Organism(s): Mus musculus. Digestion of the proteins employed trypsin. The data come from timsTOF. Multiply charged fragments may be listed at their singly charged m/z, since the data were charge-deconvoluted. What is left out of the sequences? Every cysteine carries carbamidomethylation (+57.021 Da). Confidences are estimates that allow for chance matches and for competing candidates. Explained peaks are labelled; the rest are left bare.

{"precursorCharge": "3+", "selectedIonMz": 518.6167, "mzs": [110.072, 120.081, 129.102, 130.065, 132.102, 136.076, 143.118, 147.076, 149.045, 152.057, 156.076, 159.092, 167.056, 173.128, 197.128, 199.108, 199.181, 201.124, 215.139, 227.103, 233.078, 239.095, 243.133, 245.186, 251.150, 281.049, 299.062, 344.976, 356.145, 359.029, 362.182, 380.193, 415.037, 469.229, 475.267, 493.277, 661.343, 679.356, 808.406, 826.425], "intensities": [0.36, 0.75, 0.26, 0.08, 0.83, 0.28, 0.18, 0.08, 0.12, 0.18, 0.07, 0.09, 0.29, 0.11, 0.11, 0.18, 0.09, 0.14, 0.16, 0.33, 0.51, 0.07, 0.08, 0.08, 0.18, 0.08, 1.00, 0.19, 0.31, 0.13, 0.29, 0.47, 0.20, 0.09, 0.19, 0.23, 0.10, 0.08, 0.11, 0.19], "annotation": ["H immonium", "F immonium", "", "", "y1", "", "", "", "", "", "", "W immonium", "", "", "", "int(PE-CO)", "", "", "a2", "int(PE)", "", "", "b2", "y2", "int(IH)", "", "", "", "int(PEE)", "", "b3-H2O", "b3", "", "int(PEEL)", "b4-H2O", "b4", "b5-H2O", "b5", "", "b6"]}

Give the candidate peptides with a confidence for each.
1. EIHLWFKPEELI (confidence 99%)

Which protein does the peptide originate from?
Nucleoside diphosphate kinase B (Nme2, Q01768), residues 129 to 140 (other genes whose proteins hold it: 1).

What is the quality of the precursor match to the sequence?
The theoretical m/z is 518.6169, which gives an error of -0.4 ppm.